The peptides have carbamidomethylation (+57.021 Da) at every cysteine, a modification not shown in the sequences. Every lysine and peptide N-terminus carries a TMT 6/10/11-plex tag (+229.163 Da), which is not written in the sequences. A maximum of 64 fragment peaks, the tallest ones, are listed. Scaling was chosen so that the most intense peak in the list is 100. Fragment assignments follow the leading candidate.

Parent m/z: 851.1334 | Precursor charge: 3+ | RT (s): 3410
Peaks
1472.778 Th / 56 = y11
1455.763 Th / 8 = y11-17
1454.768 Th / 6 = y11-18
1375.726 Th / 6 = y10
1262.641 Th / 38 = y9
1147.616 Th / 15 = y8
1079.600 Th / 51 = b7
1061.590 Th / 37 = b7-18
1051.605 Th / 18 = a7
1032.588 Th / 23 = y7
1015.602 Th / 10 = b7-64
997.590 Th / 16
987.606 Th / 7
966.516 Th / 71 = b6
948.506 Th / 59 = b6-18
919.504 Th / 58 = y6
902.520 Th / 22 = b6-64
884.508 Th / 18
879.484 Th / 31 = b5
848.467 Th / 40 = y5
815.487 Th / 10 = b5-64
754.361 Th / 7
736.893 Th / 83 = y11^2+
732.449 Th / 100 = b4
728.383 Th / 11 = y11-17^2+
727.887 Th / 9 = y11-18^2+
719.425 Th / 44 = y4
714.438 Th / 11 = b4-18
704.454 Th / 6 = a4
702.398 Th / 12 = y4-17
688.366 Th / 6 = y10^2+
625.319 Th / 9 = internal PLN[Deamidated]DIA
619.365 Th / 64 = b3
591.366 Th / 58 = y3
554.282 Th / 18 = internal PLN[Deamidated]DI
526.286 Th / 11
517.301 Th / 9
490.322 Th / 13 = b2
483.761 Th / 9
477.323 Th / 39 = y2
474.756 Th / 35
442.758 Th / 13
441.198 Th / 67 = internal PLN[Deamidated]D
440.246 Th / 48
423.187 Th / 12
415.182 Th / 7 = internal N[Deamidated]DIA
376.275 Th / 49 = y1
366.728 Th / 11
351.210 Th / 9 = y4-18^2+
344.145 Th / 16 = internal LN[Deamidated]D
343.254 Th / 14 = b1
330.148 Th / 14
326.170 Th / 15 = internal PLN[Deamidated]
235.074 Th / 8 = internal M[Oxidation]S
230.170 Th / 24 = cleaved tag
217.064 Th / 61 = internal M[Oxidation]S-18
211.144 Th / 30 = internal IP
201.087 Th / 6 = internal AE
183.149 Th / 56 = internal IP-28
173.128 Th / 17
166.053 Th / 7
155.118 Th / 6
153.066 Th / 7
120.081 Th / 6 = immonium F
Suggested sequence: LFEIM[Oxidation]SIPLN[Deamidated]DIAEQNTK [99%]
Modifications: oxidation on M5 and deamidation on N10
Chemical formula: C108[13C]8H189N23[15N]2O36S
Error: +5.0 ppm
Backbone bonds with an ion: 17 of 17
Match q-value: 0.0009
Precursor neutral mass: 2550.378 Da
Residues the ladder does not order: none

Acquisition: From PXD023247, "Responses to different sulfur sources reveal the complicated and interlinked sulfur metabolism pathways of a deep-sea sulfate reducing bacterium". The origin of the sample is Oceanidesulfovibrio marinus. Experimental condition: run type: fraction series; strain: CS1; material: cells. The proteins underwent trypsin digestion. Acquisition details: instrument Q Exactive Plus, fragmentation HCD.